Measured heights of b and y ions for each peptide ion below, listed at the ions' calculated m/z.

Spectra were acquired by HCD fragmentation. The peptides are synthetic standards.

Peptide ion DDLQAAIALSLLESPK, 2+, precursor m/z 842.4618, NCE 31
147.113 11 y1
231.061 19 b2
244.166 27 y2
331.198 34 y3
344.145 36 b3
460.240 15 y4
472.204 15 b4
543.241 33 b5
573.324 26 y5
614.278 37 b6
686.408 25 y6
727.362 13 b7
773.440 50 y7
798.399 14 b8
886.524 38 y8
957.562 100 y9
1070.646 57 y10
1141.683 49 y11
1212.720 51 y12

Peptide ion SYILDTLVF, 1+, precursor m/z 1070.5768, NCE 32
166.086 16 y1
251.103 93 b2
364.187 100 b3
477.271 16 b4
592.298 17 b5
693.345 25 b6

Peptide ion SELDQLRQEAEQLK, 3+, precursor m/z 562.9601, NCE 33
147.113 14 y1
217.082 53 b2
260.197 11 y2
330.166 2 b3
388.255 4 y3
421.722 1 b7 2+
445.193 1 b4
501.272 8 y8 2+
517.298 3 y4
550.273 1 b9 2+
557.814 10 y9 2+
573.251 1 b5
588.335 6 y5
621.844 27 y10 2+
679.357 54 y11 2+
717.378 2 y6
735.899 100 y12 2+
800.420 6 y13 2+
842.437 1 b7
845.436 2 y7
1001.537 1 y8
1099.538 2 b9
1114.621 1 y9

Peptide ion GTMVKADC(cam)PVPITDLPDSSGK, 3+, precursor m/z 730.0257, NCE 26
159.076 2 b2
290.117 1 b3
389.185 4 b4
432.191 9 b8 2+
480.717 13 b9 2+
516.764 9 y10 2+
530.252 10 b10 2+
565.290 61 y11 2+
578.778 3 b11 2+
588.317 3 b6
590.278 16 y6
663.351 1 y13 2+
703.344 8 b7
703.362 8 y7
743.366 1 y14 2+
818.389 4 y8
863.375 49 b8
900.446 1 y17 2+
919.437 26 y9
1032.521 5 y10
1059.496 30 b10
1129.573 100 y11

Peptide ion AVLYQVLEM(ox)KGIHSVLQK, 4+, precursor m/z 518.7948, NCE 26
147.113 4 y1
171.113 28 b2
244.166 1 y4 2+
275.171 1 y2
284.197 6 b3
356.211 3 y6 2+
386.222 1 y10 3+
388.255 1 y3
429.236 1 y11 3+
441.264 1 y8 2+
447.260 1 b4
466.931 2 y12 3+
499.953 3 y13 3+
505.311 1 y9 2+
542.640 13 y14 3+
574.356 3 y5
578.829 3 y10 2+
596.994 43 y15 3+
634.689 100 y16 3+
643.350 9 y11 2+
667.712 5 y17 3+
699.892 20 y12 2+
711.415 3 y6
749.427 26 y13 2+
813.456 17 y14 2+
881.520 1 y8
894.987 6 y15 2+

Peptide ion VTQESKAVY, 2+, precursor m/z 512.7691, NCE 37
182.081 100 y1
201.123 30 b2
281.150 10 y2
329.182 3 b3
458.225 4 b4
463.235 4 y8 2+
480.282 13 y4
545.257 4 b5
567.314 22 y5
673.352 6 b6
696.356 23 y6
744.389 34 b7
824.415 5 y7
843.457 3 b8
925.463 4 y8

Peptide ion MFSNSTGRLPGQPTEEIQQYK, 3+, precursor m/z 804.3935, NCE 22
147.113 6 y1
279.116 36 b2
366.148 7 b3
480.191 6 b4
567.223 6 b5
568.285 65 y9 2+
638.809 44 b12 2+
709.352 39 y12 2+
808.420 11 y6
872.455 18 y15 2+
922.979 37 y16 2+
966.495 26 y17 2+
994.477 20 b9
1023.516 20 y18 2+
1067.032 100 y19 2+
1135.563 50 y9
1140.566 9 y20 2+
1276.610 23 b12

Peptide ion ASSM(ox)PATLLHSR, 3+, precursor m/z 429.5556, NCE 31
159.076 17 b2
175.119 19 y1
200.109 17 y3 2+
246.108 1 b3
256.651 7 y4 2+
262.151 24 y2
313.193 2 y5 2+
363.716 12 y6 2+
393.144 2 b4
399.210 58 y3
447.761 100 y8 2+
512.294 55 y4
521.279 6 y9 2+
625.378 37 y5
726.426 82 y6
797.463 49 y7
894.516 93 y8

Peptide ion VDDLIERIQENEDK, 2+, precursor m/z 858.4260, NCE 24
147.113 15 y1
215.103 1 b2
262.140 23 y2
330.130 7 b3
391.182 5 y3
443.214 6 b4
505.225 19 y4
556.298 2 b5
634.268 11 y5
637.323 1 y10 2+
663.338 1 b11 2+
685.340 3 b6
693.865 36 y11 2+
727.860 3 b12 2+
751.378 100 y12 2+
762.326 6 y6
785.373 5 b13 2+
808.892 4 y13 2+
841.441 10 b7
875.411 4 y7
954.525 11 b8
1031.512 7 y8
1082.584 15 b9
1160.554 5 y9
1211.627 16 b10
1325.670 4 b11
1454.712 12 b12
1569.739 10 b13